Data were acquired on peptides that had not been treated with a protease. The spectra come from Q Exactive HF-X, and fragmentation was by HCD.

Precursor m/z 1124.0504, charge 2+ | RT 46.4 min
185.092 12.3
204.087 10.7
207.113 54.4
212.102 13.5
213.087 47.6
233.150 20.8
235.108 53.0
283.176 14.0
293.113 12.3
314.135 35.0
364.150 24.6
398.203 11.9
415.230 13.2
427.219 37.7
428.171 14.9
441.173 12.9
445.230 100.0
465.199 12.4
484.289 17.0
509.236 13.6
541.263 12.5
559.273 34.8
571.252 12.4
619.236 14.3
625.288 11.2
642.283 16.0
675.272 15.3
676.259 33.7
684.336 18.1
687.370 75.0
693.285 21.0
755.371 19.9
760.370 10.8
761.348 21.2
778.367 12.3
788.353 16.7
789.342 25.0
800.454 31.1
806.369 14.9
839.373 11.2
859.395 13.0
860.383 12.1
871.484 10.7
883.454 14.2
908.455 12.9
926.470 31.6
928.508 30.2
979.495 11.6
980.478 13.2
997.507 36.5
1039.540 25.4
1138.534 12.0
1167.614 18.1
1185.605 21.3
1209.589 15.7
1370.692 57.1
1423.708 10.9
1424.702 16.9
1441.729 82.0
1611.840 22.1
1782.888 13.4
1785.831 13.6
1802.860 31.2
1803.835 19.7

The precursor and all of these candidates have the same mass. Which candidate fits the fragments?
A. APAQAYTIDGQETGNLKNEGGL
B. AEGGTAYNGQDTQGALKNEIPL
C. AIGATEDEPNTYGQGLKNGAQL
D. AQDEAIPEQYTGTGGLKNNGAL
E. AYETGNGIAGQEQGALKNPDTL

E, sequence AYETGNGIAGQEQGALKNPDTL.

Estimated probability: 99%
Marked peaks:
y(4) 445.230
y(14) 1441.729
y(6) 687.370
y(13) 1370.692
a(2) 207.113
b(2) 235.108
internal-PD 213.087
y(4)-H2O 427.219
internal-PDT 314.135
y(5) 559.273
b(7)-NH3 676.259
b(18) 1802.860
y(7) 800.454
y(9) 928.508
y(10)-NH3 1039.540
b(8)-NH3 789.342
b(3) 364.150
y(16) 1611.840
y(11) 1185.605
b(7) 693.285
y(2) 233.150
y(11)-H2O 1167.614
y(14)-NH3 1424.702
b(8)-H2O 788.353
b(7)-H2O 675.272
b(8) 806.369
b(6)-NH3 619.236
b(18)-NH3 1785.831
internal-NP 212.102
y(18) 1782.888
b(9)-H2O 859.395
y(5)-H2O 541.263
b(4) 465.199
internal-PD-CO 185.092
internal-YE 293.113
b(9)-NH3 860.383
y(14)-H2O 1423.708
y(8) 871.484